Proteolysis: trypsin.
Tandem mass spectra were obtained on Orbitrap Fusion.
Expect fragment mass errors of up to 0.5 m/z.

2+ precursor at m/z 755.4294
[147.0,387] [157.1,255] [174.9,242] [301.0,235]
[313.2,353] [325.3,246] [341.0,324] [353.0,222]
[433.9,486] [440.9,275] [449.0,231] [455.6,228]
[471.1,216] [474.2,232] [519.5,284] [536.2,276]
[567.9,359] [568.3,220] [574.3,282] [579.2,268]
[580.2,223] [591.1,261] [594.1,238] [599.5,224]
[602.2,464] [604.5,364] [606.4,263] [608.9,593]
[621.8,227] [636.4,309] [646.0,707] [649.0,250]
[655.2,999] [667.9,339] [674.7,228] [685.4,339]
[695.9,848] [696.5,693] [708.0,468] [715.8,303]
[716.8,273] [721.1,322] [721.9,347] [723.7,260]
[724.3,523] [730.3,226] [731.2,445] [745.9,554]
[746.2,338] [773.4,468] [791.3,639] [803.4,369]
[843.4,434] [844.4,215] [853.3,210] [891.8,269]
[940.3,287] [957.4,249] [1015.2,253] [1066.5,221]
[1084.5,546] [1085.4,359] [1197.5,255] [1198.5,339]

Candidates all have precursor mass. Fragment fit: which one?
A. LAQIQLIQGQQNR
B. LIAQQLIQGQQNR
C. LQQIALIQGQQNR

A: LAQIQLIQGQQNR. In terms of matched b and y ions, the counts are 9 for A, 7 for B and 5 for C.

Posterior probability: 0.99
Matched peaks:
157.1  a2 or y1-H2O
313.2  b3
599.5  y10^2+
602.2  y5
730.3  y6
746.2  p-H2O^2+
843.4  y7
844.4  y7 13C
1066.5  y9-H2O
1084.5  y9
1085.4  y9 13C
1197.5  y10